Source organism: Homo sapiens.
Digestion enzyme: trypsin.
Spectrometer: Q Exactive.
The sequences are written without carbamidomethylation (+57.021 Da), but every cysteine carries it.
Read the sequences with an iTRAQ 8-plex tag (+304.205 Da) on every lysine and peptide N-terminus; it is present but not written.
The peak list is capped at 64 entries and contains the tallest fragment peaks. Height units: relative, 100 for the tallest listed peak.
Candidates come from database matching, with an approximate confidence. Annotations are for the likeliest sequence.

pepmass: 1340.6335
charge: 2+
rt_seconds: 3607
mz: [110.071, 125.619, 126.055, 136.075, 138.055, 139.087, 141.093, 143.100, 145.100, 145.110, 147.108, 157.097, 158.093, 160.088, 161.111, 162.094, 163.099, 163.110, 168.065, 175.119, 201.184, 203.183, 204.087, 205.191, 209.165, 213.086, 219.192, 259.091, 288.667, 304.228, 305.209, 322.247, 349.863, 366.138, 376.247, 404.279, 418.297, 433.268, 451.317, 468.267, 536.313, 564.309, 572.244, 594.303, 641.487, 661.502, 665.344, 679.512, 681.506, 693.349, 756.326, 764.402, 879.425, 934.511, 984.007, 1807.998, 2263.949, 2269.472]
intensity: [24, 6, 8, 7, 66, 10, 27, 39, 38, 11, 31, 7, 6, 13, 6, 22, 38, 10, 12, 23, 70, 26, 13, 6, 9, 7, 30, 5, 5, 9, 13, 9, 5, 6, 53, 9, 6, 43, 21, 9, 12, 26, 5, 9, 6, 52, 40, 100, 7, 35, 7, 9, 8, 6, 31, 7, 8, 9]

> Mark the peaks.
* 376.247 = b1
* 433.268 = b2
* 665.344 = y6
* 693.349 = b4
* 564.309 = b3
* 175.119 = y1
* 305.209 = whole tag
* 536.313 = a3
* 594.303 = y5
* 764.402 = y7
* 879.425 = b5
* 136.075 = imm(Y)
* 934.511 = y9
* 158.093 = y1-NH3

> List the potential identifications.
AGMEWYQTCSNNGLVAGFQSR - 0.99

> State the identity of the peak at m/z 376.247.
m/z 376.247 is labelled b1, which refers to the first residue (A), charge 1+.

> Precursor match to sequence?
The calculated m/z equals 1340.6311; accordingly, the error equals +1.8 ppm.

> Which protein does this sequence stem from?
Dermatopontin (DPT, Q07507), residues 98 to 118.

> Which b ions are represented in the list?
b1, b2, b3, b4 and b5.